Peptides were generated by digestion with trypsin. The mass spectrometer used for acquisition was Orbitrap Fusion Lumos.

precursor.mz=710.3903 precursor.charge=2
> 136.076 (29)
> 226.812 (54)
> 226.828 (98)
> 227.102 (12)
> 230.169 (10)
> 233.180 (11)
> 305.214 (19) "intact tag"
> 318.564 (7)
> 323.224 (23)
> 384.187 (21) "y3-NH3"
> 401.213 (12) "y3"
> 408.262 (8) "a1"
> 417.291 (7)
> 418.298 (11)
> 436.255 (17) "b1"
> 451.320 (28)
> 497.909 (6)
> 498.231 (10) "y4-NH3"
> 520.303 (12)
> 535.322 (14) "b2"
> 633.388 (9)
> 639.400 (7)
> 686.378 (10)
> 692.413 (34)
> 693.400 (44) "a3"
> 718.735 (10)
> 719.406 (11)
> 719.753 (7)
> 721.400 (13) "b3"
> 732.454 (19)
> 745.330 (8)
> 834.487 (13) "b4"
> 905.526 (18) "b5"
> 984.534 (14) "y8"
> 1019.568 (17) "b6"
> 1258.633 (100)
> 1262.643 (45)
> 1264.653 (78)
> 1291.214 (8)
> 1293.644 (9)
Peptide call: (tmtpro)-MVWLANPER
Assignment confidence: 99%
PTMs: a TMTpro tag on the N-terminus | Molecular formula: C58[13C]7H103N15[15N]2O16S | Monoisotopic mass: 1418.7665 Da | Mass error: -0.3 ppm | Explained intensity: 25% | Backbone bonds with an ion: 6 of 8 | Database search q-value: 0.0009 | Order taken from the database: P7-R9